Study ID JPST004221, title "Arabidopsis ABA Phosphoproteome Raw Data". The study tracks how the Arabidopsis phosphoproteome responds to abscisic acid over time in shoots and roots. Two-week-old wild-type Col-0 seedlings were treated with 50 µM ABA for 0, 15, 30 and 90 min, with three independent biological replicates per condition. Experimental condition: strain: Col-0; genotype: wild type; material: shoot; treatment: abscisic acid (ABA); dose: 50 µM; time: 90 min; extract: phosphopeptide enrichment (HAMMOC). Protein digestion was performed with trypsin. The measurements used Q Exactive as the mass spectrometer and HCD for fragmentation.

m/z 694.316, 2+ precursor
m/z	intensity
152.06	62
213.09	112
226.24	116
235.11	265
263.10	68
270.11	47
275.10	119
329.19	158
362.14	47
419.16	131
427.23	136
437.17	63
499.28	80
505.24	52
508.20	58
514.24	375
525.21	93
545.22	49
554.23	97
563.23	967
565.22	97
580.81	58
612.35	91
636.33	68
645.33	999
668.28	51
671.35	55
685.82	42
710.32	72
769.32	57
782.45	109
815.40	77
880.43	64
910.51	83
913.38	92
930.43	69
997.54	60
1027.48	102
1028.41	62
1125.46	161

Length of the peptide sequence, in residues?
Its length is 14 residues.

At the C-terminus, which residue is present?
Lysine, i.e. K.

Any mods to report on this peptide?
Yes, this peptide carries acetylation on the N-terminus and phosphorylation on S12.

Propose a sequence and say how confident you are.
1) [Acetyl]-SYSGAGLGKPGS[Phospho]GK (99%)

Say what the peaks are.
645.33 [precursor-H3PO4^2] | 427.23 [y5-H3PO4] | 419.16 [b4-H2O] | 275.10 [b2-H2O] | 782.45 [y9-H3PO4] | 565.22 [b6] | 525.21 [y5] | 612.35 [y7-H3PO4] | 910.51 [y11-H3PO4] | 499.28 [y12-H3PO4^2] | 710.32 [y7] | 880.43 [y9] | 437.17 [b4] | 997.54 [y12-H3PO4] | 580.81 [y13-H3PO4^2] | 508.20 [b5] | 362.14 [b3-H2O]

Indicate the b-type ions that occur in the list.
b4, b5 and b6.

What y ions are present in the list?
y5, y7 and y9.